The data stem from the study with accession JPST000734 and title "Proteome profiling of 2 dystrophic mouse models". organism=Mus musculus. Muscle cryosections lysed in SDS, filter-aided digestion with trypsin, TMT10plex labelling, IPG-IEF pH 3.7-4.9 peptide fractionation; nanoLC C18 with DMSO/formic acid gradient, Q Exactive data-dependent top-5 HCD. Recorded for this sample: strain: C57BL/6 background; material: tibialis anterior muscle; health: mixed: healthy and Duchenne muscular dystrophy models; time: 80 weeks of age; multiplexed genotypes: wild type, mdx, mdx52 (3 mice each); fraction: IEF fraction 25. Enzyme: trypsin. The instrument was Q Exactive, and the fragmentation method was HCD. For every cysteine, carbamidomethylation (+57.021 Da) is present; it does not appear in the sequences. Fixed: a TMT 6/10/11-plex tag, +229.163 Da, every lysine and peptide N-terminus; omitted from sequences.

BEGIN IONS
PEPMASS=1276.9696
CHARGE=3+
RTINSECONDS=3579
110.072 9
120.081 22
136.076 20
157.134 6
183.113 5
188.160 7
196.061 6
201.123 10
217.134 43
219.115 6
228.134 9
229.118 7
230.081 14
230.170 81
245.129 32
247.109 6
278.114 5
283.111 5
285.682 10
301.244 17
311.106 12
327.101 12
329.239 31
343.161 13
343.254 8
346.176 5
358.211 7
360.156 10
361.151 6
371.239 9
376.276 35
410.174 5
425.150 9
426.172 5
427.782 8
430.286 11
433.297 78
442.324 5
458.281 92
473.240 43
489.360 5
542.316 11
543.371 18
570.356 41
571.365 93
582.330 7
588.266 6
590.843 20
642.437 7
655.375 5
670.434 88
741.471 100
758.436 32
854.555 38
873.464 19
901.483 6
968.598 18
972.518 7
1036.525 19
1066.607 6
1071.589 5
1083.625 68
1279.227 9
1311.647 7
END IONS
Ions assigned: 110.072 imm. H, 120.081 imm. F, 136.076 imm. Y, 201.123 internal ID-CO, 217.134 internal PF-CO, 228.134 internal IN, 229.118 internal ID, 230.170 whole tag, 245.129 internal PF, 278.114 internal NY, 283.111 internal YM[+15.9949]-CO, 285.682 y(3)++, 301.244 a(1)+, 311.106 internal YM[+15.9949], 327.101 internal YM[+31.9898], 329.239 b(1)+, 343.161 internal IND, 358.211 internal PFI, 360.156 internal DPF, 376.276 y(1)+, 410.174 internal YM[+15.9949]V, 425.150 internal NYM[+15.9949], 426.172 internal VYM[+31.9898], 430.286 a(2)+, 433.297 y(2)+, 458.281 b(2)+, 473.240 internal DPFI, 543.371 a(3)+, 570.356 y(3)+, 571.365 b(3)+, 642.437 a(4)+, 670.434 b(4)+, 741.471 b(5)+, 758.436 y(5)+, 854.555 b(6)+, 873.464 y(6)+, 968.598 b(7)+, 1036.525 y(7)+, 1066.607 b(8)-NH3+, 1083.625 b(8)+, 1311.647 y(9)+
Peptide call: VEIVAINDPFIDLNYM[+15.9949]VYM[+31.9898]FQYDSTHGK
Assignment confidence: leaning
Could also be: none found
Observed mass: 3827.887 Da